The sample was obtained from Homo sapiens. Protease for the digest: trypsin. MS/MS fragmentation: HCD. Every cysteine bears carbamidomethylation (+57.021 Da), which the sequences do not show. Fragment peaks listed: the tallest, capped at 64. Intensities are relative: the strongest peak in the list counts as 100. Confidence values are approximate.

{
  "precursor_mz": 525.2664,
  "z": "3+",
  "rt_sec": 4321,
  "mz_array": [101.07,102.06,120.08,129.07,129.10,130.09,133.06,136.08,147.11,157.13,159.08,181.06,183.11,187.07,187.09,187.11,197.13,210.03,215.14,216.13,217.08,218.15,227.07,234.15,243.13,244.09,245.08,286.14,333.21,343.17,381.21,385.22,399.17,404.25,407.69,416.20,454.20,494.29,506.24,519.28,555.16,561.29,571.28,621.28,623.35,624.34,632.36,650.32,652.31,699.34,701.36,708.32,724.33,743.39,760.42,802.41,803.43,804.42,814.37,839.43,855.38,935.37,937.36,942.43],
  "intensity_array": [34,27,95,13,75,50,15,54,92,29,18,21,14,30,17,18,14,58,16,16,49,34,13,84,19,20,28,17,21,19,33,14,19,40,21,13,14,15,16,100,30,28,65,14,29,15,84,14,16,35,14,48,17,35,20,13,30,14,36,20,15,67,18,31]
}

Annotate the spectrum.
Q immonium at 101.07 | E immonium at 102.06 | y1-H2O at 129.10 | y1-NH3 at 130.09 | y1 at 147.11 | a2 at 159.08 | b2 at 187.07 | int VS at 187.11 | y2-H2O at 216.13 | y2 at 234.15 | int N(deam)Q at 244.09 | b5^2 at 286.14 | y3 at 333.21 | b3 at 343.17 | int RLN(deam) at 385.22 | b7-NH3^2 at 399.17 | y4 at 404.25 | b7^2 at 407.69 | y5 at 519.28 | b5 at 571.28 | y6 at 632.36 | b6 at 699.34 | y7-NH3 at 743.39 | y7 at 760.42 | b7 at 814.37 | b8 at 942.43

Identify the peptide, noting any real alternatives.
GERLN(deam)QDQLDAVSK
Certainty: 99%
Other possibilities: none in contention

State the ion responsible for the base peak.
For m/z 519.28, the assignment is y5: the last 5 residues (DAVSK), charge 1+.